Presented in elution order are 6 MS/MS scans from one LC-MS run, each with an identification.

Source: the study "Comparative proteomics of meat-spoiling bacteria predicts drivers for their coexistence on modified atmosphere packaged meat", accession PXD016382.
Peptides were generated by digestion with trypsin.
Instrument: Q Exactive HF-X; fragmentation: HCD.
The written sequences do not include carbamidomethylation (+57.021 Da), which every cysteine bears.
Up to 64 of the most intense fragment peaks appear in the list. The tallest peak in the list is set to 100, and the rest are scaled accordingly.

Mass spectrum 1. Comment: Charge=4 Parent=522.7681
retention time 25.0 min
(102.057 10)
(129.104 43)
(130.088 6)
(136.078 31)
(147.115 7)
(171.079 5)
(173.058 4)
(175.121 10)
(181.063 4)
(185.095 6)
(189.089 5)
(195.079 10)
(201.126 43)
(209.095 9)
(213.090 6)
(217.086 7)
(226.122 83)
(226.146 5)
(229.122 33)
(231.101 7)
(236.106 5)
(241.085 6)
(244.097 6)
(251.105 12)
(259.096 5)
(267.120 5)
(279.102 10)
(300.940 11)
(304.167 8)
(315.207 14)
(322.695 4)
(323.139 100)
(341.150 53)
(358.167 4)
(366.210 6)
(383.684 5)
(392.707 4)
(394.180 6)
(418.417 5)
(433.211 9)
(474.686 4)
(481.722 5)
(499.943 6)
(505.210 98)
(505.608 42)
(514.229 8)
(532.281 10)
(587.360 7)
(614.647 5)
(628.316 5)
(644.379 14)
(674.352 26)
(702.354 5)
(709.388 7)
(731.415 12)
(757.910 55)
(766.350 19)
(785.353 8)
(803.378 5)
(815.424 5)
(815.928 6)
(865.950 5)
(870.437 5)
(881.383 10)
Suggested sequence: VEETDPGIRGDTSSGGSKPAK
P(correct): 90%
Error: +14.4 ppm; Observed mass: 2087.043 Da; Order not shown by the fragments: V1-E2, G7-S13, G16-K18, P19-A20
Assigned peaks:
(102.057 10) "immonium E"
(129.104 43) "y1-18"
(130.088 6) "y1-17"
(136.078 31) "?"
(147.115 7) "y1"
(171.079 5) "?"
(173.058 4) "?"
(175.121 10) "?"
(181.063 4) "?"
(185.095 6) "?"
(189.089 5) "?"
(195.079 10) "?"
(201.126 43) "a2"
(209.095 9) "?"
(213.090 6) "?"
(217.086 7) "?"
(226.122 83) "?"
(226.146 5) "?"
(229.122 33) "b2"
(231.101 7) "?"
(236.106 5) "?"
(241.085 6) "?"
(244.097 6) "?"
(251.105 12) "?"
(259.096 5) "?"
(267.120 5) "?"
(279.102 10) "?"
(300.940 11) "?"
(304.167 8) "?"
(315.207 14) "y3"
(322.695 4) "y7^2"
(323.139 100) "?"
(341.150 53) "?"
(358.167 4) "b3"
(366.210 6) "y8^2"
(383.684 5) "?"
(392.707 4) "?"
(394.180 6) "?"
(418.417 5) "?"
(433.211 9) "?"
(474.686 4) "?"
(481.722 5) "?"
(499.943 6) "?"
(505.210 98) "?"
(505.608 42) "y16^3"
(514.229 8) "?"
(532.281 10) "?"
(587.360 7) "y6"
(614.647 5) "?"
(628.316 5) "?"
(644.379 14) "y7"
(674.352 26) "?"
(702.354 5) "?"
(709.388 7) "y15^2"
(731.415 12) "y8"
(757.910 55) "y16^2"
(766.350 19) "?"
(785.353 8) "?"
(803.378 5) "?"
(815.424 5) "y17^2"
(815.928 6) "y17^2 isotope"
(865.950 5) "y18^2"
(870.437 5) "?"
(881.383 10) "?"
Probably co-isolated: YDSM[Oxidation]VEER, charge 2, m/z 522.73; its peaks: 175.121: y1, 279.102: b2, 304.167: y2, 433.211: y3, 532.281: y4, 766.350: y6, 881.383: y7

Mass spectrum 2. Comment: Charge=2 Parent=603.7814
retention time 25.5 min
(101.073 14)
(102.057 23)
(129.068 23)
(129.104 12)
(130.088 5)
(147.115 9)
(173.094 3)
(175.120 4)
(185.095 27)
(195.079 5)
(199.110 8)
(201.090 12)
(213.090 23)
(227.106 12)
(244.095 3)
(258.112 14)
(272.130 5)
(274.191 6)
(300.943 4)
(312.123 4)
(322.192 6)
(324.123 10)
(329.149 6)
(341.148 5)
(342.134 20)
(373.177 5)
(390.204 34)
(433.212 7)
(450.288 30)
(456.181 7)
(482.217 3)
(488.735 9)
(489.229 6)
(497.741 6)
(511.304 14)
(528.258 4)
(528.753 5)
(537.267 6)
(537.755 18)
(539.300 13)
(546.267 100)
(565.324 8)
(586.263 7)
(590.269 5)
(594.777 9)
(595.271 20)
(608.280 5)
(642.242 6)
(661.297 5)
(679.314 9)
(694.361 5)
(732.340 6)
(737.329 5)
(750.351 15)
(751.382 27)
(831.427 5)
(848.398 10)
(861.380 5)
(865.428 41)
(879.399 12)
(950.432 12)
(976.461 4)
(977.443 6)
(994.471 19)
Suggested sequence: DPENGEDFRK
P(correct): 99%
Error: +14.1 ppm; Observed mass: 1205.548 Da; Order not shown by the fragments: F8-R9
Assigned peaks:
(101.073 14) "?"
(102.057 23) "immonium E"
(129.068 23) "?"
(129.104 12) "y1-18"
(130.088 5) "y1-17"
(147.115 9) "y1"
(173.094 3) "?"
(175.120 4) "?"
(185.095 27) "a2"
(195.079 5) "b2-18"
(199.110 8) "int. PE-28"
(201.090 12) "?"
(213.090 23) "b2"
(227.106 12) "int. PE"
(244.095 3) "int. EN"
(258.112 14) "?"
(272.130 5) "?"
(274.191 6) "?"
(300.943 4) "?"
(312.123 4) "?"
(322.192 6) "?"
(324.123 10) "b3-18"
(329.149 6) "?"
(341.148 5) "int. PEN"
(342.134 20) "b3"
(373.177 5) "?"
(390.204 34) "?"
(433.212 7) "?"
(450.288 30) "y3"
(456.181 7) "b4"
(482.217 3) "?"
(488.735 9) "y8-18^2"
(489.229 6) "y8-17^2"
(497.741 6) "y8^2"
(511.304 14) "?"
(528.258 4) "?"
(528.753 5) "?"
(537.267 6) "?"
(537.755 18) "y9-17^2"
(539.300 13) "?"
(546.267 100) "y9^2"
(565.324 8) "?"
(586.263 7) "?"
(590.269 5) "?"
(594.777 9) "p-18^2"
(595.271 20) "p-17^2"
(608.280 5) "?"
(642.242 6) "b6"
(661.297 5) "?"
(679.314 9) "?"
(694.361 5) "y5"
(732.340 6) "?"
(737.329 5) "?"
(750.351 15) "?"
(751.382 27) "y6"
(831.427 5) "?"
(848.398 10) "y7-17"
(861.380 5) "?"
(865.428 41) "y7"
(879.399 12) "?"
(950.432 12) "?"
(976.461 4) "y8-18"
(977.443 6) "y8-17"
(994.471 19) "y8"

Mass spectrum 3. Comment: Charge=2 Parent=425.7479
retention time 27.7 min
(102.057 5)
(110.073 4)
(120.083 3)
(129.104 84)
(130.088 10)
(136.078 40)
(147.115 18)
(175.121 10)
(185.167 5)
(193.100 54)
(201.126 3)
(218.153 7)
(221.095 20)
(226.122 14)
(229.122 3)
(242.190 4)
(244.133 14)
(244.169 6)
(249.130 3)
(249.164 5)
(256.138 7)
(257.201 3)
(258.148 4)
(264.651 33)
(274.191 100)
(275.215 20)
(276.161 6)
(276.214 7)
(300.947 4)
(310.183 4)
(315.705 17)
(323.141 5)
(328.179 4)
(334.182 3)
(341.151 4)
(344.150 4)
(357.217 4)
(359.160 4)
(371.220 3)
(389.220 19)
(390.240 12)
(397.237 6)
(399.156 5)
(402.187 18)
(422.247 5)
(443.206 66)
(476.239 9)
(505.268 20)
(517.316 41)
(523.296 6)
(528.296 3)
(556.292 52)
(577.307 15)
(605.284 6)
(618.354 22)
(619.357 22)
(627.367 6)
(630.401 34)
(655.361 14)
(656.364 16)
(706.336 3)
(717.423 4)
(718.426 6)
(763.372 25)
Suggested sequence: GYIKDVR
P(correct): 99%
Error: +12.2 ppm; Observed mass: 849.481 Da; Order not shown by the fragments: none
Assigned peaks:
(102.057 5) "?"
(110.073 4) "?"
(120.083 3) "?"
(129.104 84) "?"
(130.088 10) "?"
(136.078 40) "immonium Y"
(147.115 18) "?"
(175.121 10) "y1"
(185.167 5) "?"
(193.100 54) "a2"
(201.126 3) "?"
(218.153 7) "?"
(221.095 20) "b2"
(226.122 14) "?"
(229.122 3) "?"
(242.190 4) "?"
(244.133 14) "?"
(244.169 6) "?"
(249.130 3) "?"
(249.164 5) "?"
(256.138 7) "?"
(257.201 3) "?"
(258.148 4) "?"
(264.651 33) "?"
(274.191 100) "y2"
(275.215 20) "?"
(276.161 6) "?"
(276.214 7) "?"
(300.947 4) "?"
(310.183 4) "?"
(315.705 17) "y5^2"
(323.141 5) "?"
(328.179 4) "?"
(334.182 3) "b3"
(341.151 4) "?"
(344.150 4) "?"
(357.217 4) "int. IKD"
(359.160 4) "?"
(371.220 3) "?"
(389.220 19) "y3"
(390.240 12) "?"
(397.237 6) "y6^2"
(399.156 5) "?"
(402.187 18) "?"
(422.247 5) "?"
(443.206 66) "?"
(476.239 9) "?"
(505.268 20) "?"
(517.316 41) "y4"
(523.296 6) "?"
(528.296 3) "?"
(556.292 52) "?"
(577.307 15) "b5"
(605.284 6) "?"
(618.354 22) "?"
(619.357 22) "?"
(627.367 6) "?"
(630.401 34) "y5"
(655.361 14) "?"
(656.364 16) "?"
(706.336 3) "?"
(717.423 4) "?"
(718.426 6) "?"
(763.372 25) "?"
Probably co-isolated: GRNDLVIDDKK, charge 3, m/z 424.91; its peaks: 147.115: y1, 328.179: b3, 390.240: y3, 443.206: b4, 505.268: y4, 556.292: b5, 618.354: y5, 655.361: b6, 717.423: y6

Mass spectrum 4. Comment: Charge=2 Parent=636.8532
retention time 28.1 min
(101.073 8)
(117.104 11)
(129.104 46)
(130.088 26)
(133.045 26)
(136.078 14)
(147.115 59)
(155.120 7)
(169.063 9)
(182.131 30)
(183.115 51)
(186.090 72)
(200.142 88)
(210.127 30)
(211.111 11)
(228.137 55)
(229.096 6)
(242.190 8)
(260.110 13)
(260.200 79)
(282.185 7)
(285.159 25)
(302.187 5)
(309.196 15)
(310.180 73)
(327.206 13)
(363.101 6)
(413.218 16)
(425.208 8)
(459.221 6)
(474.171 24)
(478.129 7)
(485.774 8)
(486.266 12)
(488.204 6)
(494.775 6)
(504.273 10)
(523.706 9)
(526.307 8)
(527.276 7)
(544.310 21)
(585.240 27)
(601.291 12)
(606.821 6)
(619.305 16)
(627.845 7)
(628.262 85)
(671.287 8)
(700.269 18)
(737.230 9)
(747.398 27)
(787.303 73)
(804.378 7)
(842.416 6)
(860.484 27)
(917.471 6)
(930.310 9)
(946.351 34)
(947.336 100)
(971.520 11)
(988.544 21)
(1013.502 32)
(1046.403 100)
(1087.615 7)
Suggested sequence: ANVQIKDEDLK
P(correct): 99%
Error: +15.5 ppm; Observed mass: 1271.692 Da; Order not shown by the fragments: A1-N2, E8-D9
Assigned peaks:
(101.073 8) "immonium Q"
(117.104 11) "?"
(129.104 46) "y1-18"
(130.088 26) "y1-17"
(133.045 26) "?"
(136.078 14) "?"
(147.115 59) "y1"
(155.120 7) "?"
(169.063 9) "b2-17"
(182.131 30) "?"
(183.115 51) "?"
(186.090 72) "b2"
(200.142 88) "?"
(210.127 30) "?"
(211.111 11) "?"
(228.137 55) "?"
(229.096 6) "?"
(242.190 8) "y2-18"
(260.110 13) "?"
(260.200 79) "y2"
(282.185 7) "?"
(285.159 25) "b3"
(302.187 5) "?"
(309.196 15) "?"
(310.180 73) "?"
(327.206 13) "?"
(363.101 6) "?"
(413.218 16) "b4"
(425.208 8) "?"
(459.221 6) "?"
(474.171 24) "?"
(478.129 7) "?"
(485.774 8) "y8-18^2"
(486.266 12) "y4-18"
(488.204 6) "int. KDED"
(494.775 6) "y8^2"
(504.273 10) "y4"
(523.706 9) "?"
(526.307 8) "b5"
(527.276 7) "?"
(544.310 21) "y9^2"
(585.240 27) "?"
(601.291 12) "y5-18"
(606.821 6) "?"
(619.305 16) "y5"
(627.845 7) "p-18^2"
(628.262 85) "?"
(671.287 8) "?"
(700.269 18) "?"
(737.230 9) "?"
(747.398 27) "y6"
(787.303 73) "?"
(804.378 7) "?"
(842.416 6) "?"
(860.484 27) "y7"
(917.471 6) "?"
(930.310 9) "?"
(946.351 34) "?"
(947.336 100) "?"
(971.520 11) "y8-17"
(988.544 21) "y8"
(1013.502 32) "b9"
(1046.403 100) "?"
(1087.615 7) "y9"
Probably co-isolated: QVVCSDCDYK, charge 2, m/z 637.27; its peaks: 228.137: b2, 310.180: y2, 327.206: b3, 425.208: y3, 585.240: y4, 700.269: y5, 787.303: y6, 947.336: y7, 1046.403: y8

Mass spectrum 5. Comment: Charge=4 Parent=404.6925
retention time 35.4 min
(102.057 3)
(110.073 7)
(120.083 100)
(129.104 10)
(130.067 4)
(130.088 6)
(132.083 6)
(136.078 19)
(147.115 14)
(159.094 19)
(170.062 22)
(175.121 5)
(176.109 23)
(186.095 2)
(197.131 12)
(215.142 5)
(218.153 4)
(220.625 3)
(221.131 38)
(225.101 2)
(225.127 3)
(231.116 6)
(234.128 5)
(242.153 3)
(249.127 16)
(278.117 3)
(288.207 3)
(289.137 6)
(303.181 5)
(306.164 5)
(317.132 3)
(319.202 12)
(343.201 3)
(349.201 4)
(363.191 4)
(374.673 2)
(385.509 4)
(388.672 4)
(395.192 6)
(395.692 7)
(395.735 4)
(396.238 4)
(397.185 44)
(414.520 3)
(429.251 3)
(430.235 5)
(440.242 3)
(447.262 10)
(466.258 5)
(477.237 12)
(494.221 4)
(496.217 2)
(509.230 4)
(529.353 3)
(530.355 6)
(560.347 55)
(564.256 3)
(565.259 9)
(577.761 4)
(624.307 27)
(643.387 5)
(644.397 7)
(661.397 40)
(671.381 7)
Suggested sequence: LNFSHGDFEEHGAR
P(correct): 90%
Error: +14.4 ppm; Observed mass: 1614.741 Da; Order not shown by the fragments: L1-F3, G6-E10, G12-A13
Assigned peaks:
(102.057 3) "immonium E"
(110.073 7) "immonium H"
(120.083 100) "immonium F"
(129.104 10) "?"
(130.067 4) "?"
(130.088 6) "?"
(132.083 6) "?"
(136.078 19) "?"
(147.115 14) "?"
(159.094 19) "?"
(170.062 22) "?"
(175.121 5) "y1"
(176.109 23) "?"
(186.095 2) "?"
(197.131 12) "?"
(215.142 5) "?"
(218.153 4) "?"
(220.625 3) "y4^2"
(221.131 38) "?"
(225.101 2) "?"
(225.127 3) "?"
(231.116 6) "?"
(234.128 5) "?"
(242.153 3) "?"
(249.127 16) "?"
(278.117 3) "?"
(288.207 3) "?"
(289.137 6) "?"
(303.181 5) "y3"
(306.164 5) "?"
(317.132 3) "?"
(319.202 12) "?"
(343.201 3) "?"
(349.201 4) "?"
(363.191 4) "?"
(374.673 2) "?"
(385.509 4) "y10^3"
(388.672 4) "?"
(395.192 6) "?"
(395.692 7) "?"
(395.735 4) "?"
(396.238 4) "?"
(397.185 44) "?"
(414.520 3) "y11^3"
(429.251 3) "?"
(430.235 5) "?"
(440.242 3) "y4"
(447.262 10) "?"
(466.258 5) "?"
(477.237 12) "?"
(494.221 4) "?"
(496.217 2) "?"
(509.230 4) "y9^2"
(529.353 3) "?"
(530.355 6) "?"
(560.347 55) "?"
(564.256 3) "?"
(565.259 9) "?"
(577.761 4) "y10^2"
(624.307 27) "?"
(643.387 5) "?"
(644.397 7) "?"
(661.397 40) "?"
(671.381 7) "?"

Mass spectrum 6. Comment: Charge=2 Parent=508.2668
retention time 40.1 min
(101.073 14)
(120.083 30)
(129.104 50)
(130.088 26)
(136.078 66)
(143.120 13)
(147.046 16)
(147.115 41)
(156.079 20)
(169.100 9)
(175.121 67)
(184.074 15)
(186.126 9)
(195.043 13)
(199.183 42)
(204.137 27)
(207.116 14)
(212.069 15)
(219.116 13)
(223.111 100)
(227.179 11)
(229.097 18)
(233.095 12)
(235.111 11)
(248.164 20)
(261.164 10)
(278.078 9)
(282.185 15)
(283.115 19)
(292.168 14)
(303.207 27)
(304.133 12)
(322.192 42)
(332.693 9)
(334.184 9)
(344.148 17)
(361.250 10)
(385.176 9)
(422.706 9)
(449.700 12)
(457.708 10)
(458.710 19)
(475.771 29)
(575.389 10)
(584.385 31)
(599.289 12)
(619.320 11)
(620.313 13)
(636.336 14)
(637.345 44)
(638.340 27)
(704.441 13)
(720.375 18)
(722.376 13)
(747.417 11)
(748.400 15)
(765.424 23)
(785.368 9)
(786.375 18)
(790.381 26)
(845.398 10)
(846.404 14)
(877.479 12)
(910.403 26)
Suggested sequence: SYQTEFIK
P(correct): 90%
Error: +16.6 ppm; Observed mass: 1014.519 Da; Order not shown by the fragments: S1-Y2, T4-I7
Assigned peaks:
(101.073 14) "?"
(120.083 30) "immonium F"
(129.104 50) "?"
(130.088 26) "y1-17"
(136.078 66) "immonium Y"
(143.120 13) "?"
(147.046 16) "?"
(147.115 41) "y1"
(156.079 20) "?"
(169.100 9) "?"
(175.121 67) "?"
(184.074 15) "?"
(186.126 9) "?"
(195.043 13) "?"
(199.183 42) "?"
(204.137 27) "?"
(207.116 14) "?"
(212.069 15) "?"
(219.116 13) "?"
(223.111 100) "a2"
(227.179 11) "?"
(229.097 18) "?"
(233.095 12) "b2-18"
(235.111 11) "?"
(248.164 20) "?"
(261.164 10) "?"
(278.078 9) "?"
(282.185 15) "?"
(283.115 19) "?"
(292.168 14) "?"
(303.207 27) "?"
(304.133 12) "?"
(322.192 42) "?"
(332.693 9) "?"
(334.184 9) "?"
(344.148 17) "?"
(361.250 10) "?"
(385.176 9) "?"
(422.706 9) "?"
(449.700 12) "?"
(457.708 10) "?"
(458.710 19) "?"
(475.771 29) "?"
(575.389 10) "?"
(584.385 31) "?"
(599.289 12) "?"
(619.320 11) "?"
(620.313 13) "?"
(636.336 14) "?"
(637.345 44) "y5"
(638.340 27) "?"
(704.441 13) "?"
(720.375 18) "?"
(722.376 13) "?"
(747.417 11) "y6-18"
(748.400 15) "y6-17"
(765.424 23) "y6"
(785.368 9) "?"
(786.375 18) "?"
(790.381 26) "?"
(845.398 10) "?"
(846.404 14) "?"
(877.479 12) "?"
(910.403 26) "?"